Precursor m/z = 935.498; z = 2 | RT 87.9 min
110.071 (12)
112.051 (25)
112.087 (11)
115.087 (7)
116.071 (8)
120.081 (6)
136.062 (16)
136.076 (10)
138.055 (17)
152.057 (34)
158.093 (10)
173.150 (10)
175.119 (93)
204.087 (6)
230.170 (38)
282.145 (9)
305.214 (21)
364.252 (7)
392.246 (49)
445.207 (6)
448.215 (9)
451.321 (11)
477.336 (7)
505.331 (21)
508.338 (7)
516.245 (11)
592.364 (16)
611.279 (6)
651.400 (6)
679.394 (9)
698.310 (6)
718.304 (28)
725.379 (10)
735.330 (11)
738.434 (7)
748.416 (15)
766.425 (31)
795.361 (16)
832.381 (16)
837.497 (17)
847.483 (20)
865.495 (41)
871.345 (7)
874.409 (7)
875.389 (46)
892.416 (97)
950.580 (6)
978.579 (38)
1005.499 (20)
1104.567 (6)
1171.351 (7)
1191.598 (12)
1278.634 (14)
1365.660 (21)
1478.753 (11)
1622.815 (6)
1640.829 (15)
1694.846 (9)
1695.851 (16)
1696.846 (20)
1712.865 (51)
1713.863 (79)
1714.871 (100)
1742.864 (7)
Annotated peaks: 175.119 y1 | 448.215 y4 | 611.279 y5 | 698.310 y6 | 795.361 y7 | 892.416 y8 | 1005.499 y9 | 1104.567 y10 | 1191.598 y11 | 1278.634 y12 | 1365.660 y13 | 1478.753 y14 | 392.246 b1 | 505.331 b2 | 592.364 b3 | 679.394 b4 | 766.425 b5 | 865.495 b6 | 978.579 b7 | 158.093 y1-NH3 | 874.409 y8-H2O | 875.389 y8-NH3 | 748.416 b5-H2O | 847.483 b6-H2O | 364.252 a1 | 477.336 a2 | 651.400 a4 | 738.434 a5 | 837.497 a6 | 950.580 a7 | 282.145 int. PPS | 445.207 int. PPSY | 516.245 int. PPSYA | 112.087 Imm-R-NH3 | 136.076 Imm-Y | 305.214 cleaved tag
Best match: [TMTpro]-SLSSSVLPPSYASDR (99%)
Mods: a TMTpro tag on the N-terminus
Calculated mass: 1868.9804 Da
Explained intensity: 56%
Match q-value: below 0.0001
Source protein: RNA demethylase ALKBH5 (ALKBH5, Q6P6C2)
Location: 296-310
Organism: Homo sapiens
Neutral mass: 1868.981 Da

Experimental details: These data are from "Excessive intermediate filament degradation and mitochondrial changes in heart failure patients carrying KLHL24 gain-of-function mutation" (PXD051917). The sample was taken from Homo sapiens. Proteins were digested with trypsin. How were the spectra acquired? On Orbitrap Exploris 480, using HCD.